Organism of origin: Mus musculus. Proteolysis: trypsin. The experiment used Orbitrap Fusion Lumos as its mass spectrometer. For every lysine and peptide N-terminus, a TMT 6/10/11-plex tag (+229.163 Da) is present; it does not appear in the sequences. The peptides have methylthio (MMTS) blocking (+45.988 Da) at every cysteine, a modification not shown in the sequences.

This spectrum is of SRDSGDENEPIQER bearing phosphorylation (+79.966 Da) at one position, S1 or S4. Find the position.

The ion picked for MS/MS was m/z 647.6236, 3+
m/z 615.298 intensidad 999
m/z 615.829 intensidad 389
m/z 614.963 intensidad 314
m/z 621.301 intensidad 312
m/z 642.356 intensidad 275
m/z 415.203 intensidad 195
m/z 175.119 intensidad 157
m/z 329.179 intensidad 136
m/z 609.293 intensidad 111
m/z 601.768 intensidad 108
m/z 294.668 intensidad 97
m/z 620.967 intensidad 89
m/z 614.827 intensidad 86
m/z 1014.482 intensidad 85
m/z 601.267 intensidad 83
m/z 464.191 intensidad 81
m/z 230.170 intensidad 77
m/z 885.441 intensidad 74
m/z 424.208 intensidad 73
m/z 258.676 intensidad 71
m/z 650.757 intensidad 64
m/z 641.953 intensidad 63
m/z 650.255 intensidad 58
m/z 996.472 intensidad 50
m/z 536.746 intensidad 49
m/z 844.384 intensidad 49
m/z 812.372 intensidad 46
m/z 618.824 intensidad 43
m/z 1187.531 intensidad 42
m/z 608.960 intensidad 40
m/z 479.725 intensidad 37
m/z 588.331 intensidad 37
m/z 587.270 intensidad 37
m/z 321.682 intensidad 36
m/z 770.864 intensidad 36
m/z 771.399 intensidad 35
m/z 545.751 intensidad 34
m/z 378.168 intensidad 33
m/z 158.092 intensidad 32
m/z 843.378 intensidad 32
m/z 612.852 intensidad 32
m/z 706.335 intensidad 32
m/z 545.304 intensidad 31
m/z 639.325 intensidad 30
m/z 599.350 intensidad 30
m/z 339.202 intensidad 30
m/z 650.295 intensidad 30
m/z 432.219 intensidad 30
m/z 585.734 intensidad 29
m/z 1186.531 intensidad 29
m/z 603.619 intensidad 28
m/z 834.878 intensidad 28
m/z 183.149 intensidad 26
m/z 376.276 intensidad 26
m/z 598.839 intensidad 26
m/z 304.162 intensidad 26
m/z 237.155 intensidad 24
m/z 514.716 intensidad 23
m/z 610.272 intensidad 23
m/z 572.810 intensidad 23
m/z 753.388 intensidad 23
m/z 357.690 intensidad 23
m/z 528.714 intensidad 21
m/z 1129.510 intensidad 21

S4 is the modified position, so the peptide reads SRDS(ph)GDENEPIQER. Placement on S4 fits b2^2 at 237.155, b3^2 at 294.668 and b3 at 588.331; placement on S1 does not.

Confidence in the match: 99%
Marked peaks: y1 at 175.119, y2 at 304.162, y3 at 432.219, y4 at 545.304, y5 at 642.356, y5^2 at 321.682, y6 at 771.399, y7 at 885.441, y8 at 1014.482, y9 at 1129.510, y10 at 1186.531, b2^2 at 237.155, b3 at 588.331, b3^2 at 294.668, b4^2 at 378.168, b6^2 at 464.191, b7^2 at 528.714, b8^2 at 585.734, b9^2 at 650.255, y1-NH3 at 158.092, y6-H2O at 753.388, y8-H2O at 996.472, b4-H3PO4^2 at 329.179, b5-H3PO4^2 at 357.690, b6-H3PO4^2 at 415.203, b7-H3PO4^2 at 479.725, b8-H3PO4^2 at 536.746, b9-H3PO4^2 at 601.267, b11-H3PO4^2 at 706.335, b13-H3PO4^2 at 834.878, precursor-H3PO4^3 at 614.963, precursor-NH3^3 at 641.953, int(PIQ) at 339.202, tag ion at 230.170, b9-H3PO4^2 13C at 601.768, b9^2 13C at 650.757, y10 13C at 1187.531